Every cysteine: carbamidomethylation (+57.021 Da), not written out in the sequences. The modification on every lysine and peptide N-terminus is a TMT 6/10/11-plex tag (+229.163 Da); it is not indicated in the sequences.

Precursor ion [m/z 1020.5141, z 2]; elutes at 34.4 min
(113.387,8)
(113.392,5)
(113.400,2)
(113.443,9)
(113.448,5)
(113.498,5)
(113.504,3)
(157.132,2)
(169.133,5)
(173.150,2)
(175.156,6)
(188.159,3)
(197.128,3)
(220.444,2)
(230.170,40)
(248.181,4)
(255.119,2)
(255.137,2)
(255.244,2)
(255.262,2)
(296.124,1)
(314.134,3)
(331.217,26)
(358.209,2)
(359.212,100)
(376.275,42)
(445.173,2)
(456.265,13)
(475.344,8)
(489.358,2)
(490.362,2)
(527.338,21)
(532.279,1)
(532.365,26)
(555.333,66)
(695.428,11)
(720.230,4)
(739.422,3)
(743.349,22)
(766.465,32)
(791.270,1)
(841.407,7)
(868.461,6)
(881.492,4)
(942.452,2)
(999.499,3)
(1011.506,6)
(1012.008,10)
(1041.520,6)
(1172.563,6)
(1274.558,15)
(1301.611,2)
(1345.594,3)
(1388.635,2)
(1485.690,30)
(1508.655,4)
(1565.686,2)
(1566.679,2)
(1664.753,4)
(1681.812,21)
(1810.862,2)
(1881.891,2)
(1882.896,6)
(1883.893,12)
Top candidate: EPVPSEMCDAYGVK
Posterior probability: 99%
Mods: only the fixed ones; Formula: C83[13C]8H144N18[15N]2O28S2; Intensity explained: 85%; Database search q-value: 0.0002; Organism: Oceanidesulfovibrio marinus; Measured neutral mass: 2039.014 Da; Order not fixed by the main ion series: none
Ions assigned: 376.275 y1, 475.344 y2, 532.365 y3, 695.428 y4, 766.465 y5, 881.492 y6, 1041.520 y7, 1172.563 y8, 1301.611 y9, 1388.635 y10, 1485.690 y11, 743.349 y11^2, 1681.812 y13, 841.407 y13^2, 359.212 b1, 456.265 b2, 555.333 b3, 739.422 b5, 868.461 b6, 999.499 b7, 1274.558 b9, 1345.594 b10, 1508.655 b11, 1565.686 b12, 1664.753 b13, 331.217 a1, 527.338 a3, 1011.506 precursor-H2O^2, 169.133 internal PV-CO, 197.128 internal PV, 296.124 internal PSE-H2O, 314.134 internal PSE, 445.173 internal PSEM, 720.230 internal PSEMCD, 230.170 cleaved tag, 1012.008 precursor-H2O^2 13C, 1566.679 b12 13C

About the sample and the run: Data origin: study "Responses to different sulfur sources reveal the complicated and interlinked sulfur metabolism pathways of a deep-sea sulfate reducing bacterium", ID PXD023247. Taxon: Oceanidesulfovibrio marinus. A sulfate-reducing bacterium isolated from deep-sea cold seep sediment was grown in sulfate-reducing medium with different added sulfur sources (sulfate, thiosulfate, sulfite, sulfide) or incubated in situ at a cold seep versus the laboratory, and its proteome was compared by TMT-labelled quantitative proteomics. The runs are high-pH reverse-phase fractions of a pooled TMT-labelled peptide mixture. Protease for the digest: trypsin. The measurements used Q Exactive Plus as the mass spectrometer and HCD for fragmentation.